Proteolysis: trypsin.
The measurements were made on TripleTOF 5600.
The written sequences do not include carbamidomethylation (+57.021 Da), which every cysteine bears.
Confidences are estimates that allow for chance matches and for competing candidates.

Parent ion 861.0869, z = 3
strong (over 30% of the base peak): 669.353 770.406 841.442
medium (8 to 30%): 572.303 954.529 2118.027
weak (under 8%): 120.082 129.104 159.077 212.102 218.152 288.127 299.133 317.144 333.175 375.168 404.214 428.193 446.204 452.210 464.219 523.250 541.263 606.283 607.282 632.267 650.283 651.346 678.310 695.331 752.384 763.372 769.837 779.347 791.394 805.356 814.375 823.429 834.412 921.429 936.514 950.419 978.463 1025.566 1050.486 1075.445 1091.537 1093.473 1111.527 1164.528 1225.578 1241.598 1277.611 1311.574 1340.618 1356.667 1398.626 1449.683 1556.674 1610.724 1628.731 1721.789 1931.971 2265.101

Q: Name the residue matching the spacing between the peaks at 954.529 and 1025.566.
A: Between the peaks lies a gap of 71.037, matching alanine (A), for which the residue mass is 71.037.

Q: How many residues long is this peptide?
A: Residues: 27.

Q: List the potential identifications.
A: {"ASASFGEGSGVKFDSEAIATPPAADAK": "99%"}

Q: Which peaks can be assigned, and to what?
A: [(669.353, "y7"), (841.442, "y9"), (770.406, "y8"), (954.529, "y10"), (572.303, "y6"), (2118.027, "y22"), (1025.566, "y11"), (950.419, "b11"), (814.375, "b17^2"), (823.429, "y9-H2O"), (2265.101, "y23"), (1556.674, "b16"), (159.077, "b2"), (212.102, "b3-H2O"), (317.144, "b4"), (651.346, "y7-H2O"), (218.152, "y2"), (446.204, "b5-H2O"), (1931.971, "y20"), (1340.618, "b14"), (805.356, "b17-H2O^2"), (650.283, "b7"), (299.133, "b4-H2O"), (769.837, "b16-H2O^2"), (752.384, "y15^2"), (1610.724, "b17-NH3"), (120.082, "immonium F"), (333.175, "y3"), (632.267, "b7-H2O"), (523.250, "int. PPAADA"), (936.514, "y10-H2O"), (1356.667, "y14"), (464.219, "b5"), (404.214, "y4"), (1225.578, "b13")]

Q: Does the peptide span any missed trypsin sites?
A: Yes: after K12 (1 in all).

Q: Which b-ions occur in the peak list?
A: b2, b4, b5, b7, b11, b13, b14, b16 and b17.

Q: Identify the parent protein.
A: Elongation factor 1-delta-like isoform X1 (E5676_scaffold248G004630, A0A5A7UL72), residues 67 to 93.

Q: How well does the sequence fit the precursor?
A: theoretical_mz=861.0854; error=+1.7 ppm.